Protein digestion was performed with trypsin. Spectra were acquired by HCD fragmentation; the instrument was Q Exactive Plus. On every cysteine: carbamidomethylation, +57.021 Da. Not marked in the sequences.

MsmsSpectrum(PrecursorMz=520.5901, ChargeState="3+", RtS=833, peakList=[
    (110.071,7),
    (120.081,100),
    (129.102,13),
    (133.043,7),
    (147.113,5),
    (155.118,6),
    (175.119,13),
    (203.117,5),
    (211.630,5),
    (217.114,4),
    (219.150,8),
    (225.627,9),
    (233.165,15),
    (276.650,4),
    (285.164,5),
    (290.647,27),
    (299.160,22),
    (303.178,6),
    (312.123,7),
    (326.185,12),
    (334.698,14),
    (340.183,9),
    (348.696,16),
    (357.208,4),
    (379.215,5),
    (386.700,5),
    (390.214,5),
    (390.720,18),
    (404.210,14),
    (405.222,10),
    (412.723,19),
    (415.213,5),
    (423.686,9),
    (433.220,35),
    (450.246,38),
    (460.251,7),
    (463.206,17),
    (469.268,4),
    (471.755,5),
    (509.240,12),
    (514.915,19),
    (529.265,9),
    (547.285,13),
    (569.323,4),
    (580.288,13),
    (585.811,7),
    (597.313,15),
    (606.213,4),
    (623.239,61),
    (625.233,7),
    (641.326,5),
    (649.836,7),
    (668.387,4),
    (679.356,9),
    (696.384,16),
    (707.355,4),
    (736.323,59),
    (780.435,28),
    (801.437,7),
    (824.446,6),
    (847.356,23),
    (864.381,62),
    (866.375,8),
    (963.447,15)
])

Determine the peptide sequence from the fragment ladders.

Precursor m/z 520.5901, charge 3+, neutral mass 1558.748 Da.

y series read C-terminus first; origin at water plus a proton (19.018):
y1 175.119: +156.101 = R
y2 303.178: +128.059 = Q
y3 463.206: +160.028 = C(+57.02)
y4 623.239: +160.033 = C(+57.02)
y5 736.323: +113.084 = L/I
y6 864.381: +128.058 = Q
y7 963.447: +99.066 = V
Going from the last y ion to the whole peptide (MH+): 596.31 = a gap, not read here

b series, N-terminal residue first, counted from a proton (1.007):
b1 155.118: +154.111 = K with the terminal +26.02
b? 450.246: +295.128 = a gap, not read here
b? 597.313: +147.067 = F
b? 696.384: +99.071 = V
b? 824.446: +128.062 = Q

Partial sequence: [+26.0157]-K[gap 295.128]FVQLCCQR. Each L may be isoleucine.

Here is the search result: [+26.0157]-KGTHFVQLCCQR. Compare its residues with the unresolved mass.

GTH weighs 295.128, for the gap of 295.128.
Its calculated mass is 1558.750 Da, and the precursor gives 1558.748.

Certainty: highly likely, 90%
Ion assignments: 175.119 = y1 +R | 303.178 = y2 +Q | 463.206 = y3 +C | 623.239 = y4 +C | 312.123 = y4^2 | 736.323 = y5 +L | 864.381 = y6 +Q | 963.447 = y7 +V | 155.118 = b1 +[+26.0157]-K | 450.246 = b4 +GTH | 225.627 = b4^2 | 597.313 = b5 +F | 299.160 = b5^2 | 696.384 = b6 +V | 348.696 = b6^2 | 824.446 = b7 +Q | 412.723 = b7^2 | 469.268 = b8^2 +L | 606.213 = y4-NH3 | 847.356 = y6-NH3 | 433.220 = b4-NH3 | 217.114 = b4-NH3^2 | 580.288 = b5-NH3 | 290.647 = b5-NH3^2 | 679.356 = b6-NH3 | 340.183 = b6-NH3^2 | 404.210 = b7-NH3^2 | 569.323 = a5 | 668.387 = a6 | 514.915 = parent-NH3^3 | 110.071 = Imm-H | 120.081 = Imm-F | 133.043 = Imm-C(cam)